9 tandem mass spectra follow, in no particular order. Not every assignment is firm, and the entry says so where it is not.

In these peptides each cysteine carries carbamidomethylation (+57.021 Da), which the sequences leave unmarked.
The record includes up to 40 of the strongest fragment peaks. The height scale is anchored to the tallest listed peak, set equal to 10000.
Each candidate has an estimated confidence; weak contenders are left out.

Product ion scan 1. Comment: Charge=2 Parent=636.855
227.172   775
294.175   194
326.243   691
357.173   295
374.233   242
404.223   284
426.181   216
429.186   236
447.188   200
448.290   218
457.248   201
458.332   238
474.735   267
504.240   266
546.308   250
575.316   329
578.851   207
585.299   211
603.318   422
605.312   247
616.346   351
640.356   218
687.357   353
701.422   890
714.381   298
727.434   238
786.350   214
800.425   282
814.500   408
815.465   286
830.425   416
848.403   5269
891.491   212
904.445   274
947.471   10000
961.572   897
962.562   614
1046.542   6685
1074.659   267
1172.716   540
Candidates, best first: unknown

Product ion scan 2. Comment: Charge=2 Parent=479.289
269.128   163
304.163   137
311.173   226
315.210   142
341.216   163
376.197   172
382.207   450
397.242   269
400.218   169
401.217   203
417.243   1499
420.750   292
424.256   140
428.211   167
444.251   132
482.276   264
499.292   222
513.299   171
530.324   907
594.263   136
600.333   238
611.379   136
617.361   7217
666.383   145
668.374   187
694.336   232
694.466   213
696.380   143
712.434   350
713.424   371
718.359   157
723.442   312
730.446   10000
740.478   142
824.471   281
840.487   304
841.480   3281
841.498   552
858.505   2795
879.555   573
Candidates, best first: {"VQLSLLER": "98%"}
Peak annotations: y(6)+ 730.446; y(5)+ 617.361; y(7)-NH3+ 841.480; y(7)+ 858.505; y(3)+ 417.243; y(4)+ 530.324; y(6)-NH3+ 713.424; y(6)-H2O+ 712.434; y(7)-H2O+ 840.487; y(7)-H2O++ 420.750; y(5)-NH3+ 600.333; y(4)-NH3+ 513.299; y(3)-NH3+ 400.218; b(3)+ 341.216; y(2)+ 304.163

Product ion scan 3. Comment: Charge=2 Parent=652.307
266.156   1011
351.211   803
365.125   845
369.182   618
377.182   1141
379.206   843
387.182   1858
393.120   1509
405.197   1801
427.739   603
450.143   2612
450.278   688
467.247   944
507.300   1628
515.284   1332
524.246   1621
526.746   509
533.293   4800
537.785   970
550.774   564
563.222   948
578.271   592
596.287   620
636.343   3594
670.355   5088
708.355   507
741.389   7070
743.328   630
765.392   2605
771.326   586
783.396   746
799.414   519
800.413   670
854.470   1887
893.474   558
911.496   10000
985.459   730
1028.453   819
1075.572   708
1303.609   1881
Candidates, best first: unknown

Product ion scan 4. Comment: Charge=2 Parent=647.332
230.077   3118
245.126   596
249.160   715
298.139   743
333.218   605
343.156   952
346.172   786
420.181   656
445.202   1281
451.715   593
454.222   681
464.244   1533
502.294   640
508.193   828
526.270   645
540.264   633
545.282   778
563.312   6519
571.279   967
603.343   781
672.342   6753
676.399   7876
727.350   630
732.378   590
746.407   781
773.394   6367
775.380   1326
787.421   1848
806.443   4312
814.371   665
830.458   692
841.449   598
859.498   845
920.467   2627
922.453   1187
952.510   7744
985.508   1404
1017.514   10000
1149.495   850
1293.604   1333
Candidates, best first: no confident match

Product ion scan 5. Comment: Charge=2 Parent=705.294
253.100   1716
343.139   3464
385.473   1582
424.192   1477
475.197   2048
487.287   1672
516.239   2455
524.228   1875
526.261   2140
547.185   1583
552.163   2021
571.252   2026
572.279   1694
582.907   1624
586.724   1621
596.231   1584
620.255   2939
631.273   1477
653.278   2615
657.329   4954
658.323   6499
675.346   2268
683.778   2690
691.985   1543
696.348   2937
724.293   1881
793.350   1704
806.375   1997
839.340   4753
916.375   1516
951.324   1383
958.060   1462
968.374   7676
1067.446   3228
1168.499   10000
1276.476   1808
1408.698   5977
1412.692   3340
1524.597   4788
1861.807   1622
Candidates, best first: none found

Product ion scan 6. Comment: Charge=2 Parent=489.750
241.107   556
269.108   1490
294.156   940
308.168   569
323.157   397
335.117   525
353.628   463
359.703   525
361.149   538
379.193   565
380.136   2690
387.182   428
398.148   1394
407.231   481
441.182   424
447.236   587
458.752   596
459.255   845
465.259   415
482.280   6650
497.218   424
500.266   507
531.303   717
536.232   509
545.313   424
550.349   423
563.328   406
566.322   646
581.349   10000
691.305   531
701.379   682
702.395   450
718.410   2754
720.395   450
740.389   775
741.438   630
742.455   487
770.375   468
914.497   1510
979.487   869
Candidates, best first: {"EMHVGHLR": "80%", "another sequence or form": "20%"}
Peak annotations: y(5)+ 581.349; y(4)+ 482.280; y(6)+ 718.410; b(3)-H2O+ 380.136; int(MH) 269.108; b(3)+ 398.148; int(HVG) 294.156; y(6)-NH3+ 701.379; b(6)+ 691.305; y(6)++ 359.703; b(5)-H2O+ 536.232; b(4)+ 497.218; y(4)-NH3+ 465.259

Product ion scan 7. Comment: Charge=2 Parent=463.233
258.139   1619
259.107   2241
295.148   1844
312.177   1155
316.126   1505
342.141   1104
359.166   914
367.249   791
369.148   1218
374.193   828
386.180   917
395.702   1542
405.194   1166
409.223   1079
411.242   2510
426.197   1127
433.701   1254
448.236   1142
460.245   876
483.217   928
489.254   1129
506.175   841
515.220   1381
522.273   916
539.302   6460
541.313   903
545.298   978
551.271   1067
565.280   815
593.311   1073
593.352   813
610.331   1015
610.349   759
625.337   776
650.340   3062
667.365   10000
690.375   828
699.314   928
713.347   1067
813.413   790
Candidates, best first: {"(-17.03)-QFGAQVHR": "85%", "another sequence or form": "15%"}
Peak annotations: y(6)+ 667.365; y(4)+ 539.302; y(6)-NH3+ 650.340; y(3)+ 411.242; b(2)+ 259.107; y(2)-NH3+ 295.148; b(3)+ 316.126; b(5)+ 515.220; y(2)+ 312.177; y(5)-NH3+ 593.311; y(4)-NH3+ 522.273; y(5)+ 610.349

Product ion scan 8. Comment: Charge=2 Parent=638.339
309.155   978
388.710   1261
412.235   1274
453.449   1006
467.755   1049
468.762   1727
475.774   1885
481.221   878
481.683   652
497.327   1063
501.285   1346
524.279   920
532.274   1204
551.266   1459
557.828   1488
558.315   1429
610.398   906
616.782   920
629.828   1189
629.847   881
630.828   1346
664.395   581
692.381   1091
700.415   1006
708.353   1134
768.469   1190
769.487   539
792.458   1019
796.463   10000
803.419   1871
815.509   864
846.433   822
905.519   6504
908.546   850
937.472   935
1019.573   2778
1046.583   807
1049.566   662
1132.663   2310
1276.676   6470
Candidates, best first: no reliable match

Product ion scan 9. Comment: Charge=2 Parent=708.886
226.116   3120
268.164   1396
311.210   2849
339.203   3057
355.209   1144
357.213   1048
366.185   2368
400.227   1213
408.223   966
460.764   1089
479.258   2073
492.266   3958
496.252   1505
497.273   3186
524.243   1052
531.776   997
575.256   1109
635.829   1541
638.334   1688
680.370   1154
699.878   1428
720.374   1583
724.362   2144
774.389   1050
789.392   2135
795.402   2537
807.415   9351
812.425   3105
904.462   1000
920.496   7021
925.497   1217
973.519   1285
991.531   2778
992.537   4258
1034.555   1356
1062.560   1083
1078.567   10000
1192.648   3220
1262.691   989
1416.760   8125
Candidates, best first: none found

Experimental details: In terms of species, the sample is from Mus musculus. The study asks how loss of the transmembrane protein TMEM232 causes immotile, malformed sperm and male infertility in mice. Sperm from caudal epididymides of three Tmem232 knockout and three wild-type adult mice were compared by TMT-labelled quantitative proteomics. Enzyme: trypsin. Which instrument? timsTOF Pro. Peaks come from MaxQuant's processed lists, in which most multiply charged fragments are given as 1+.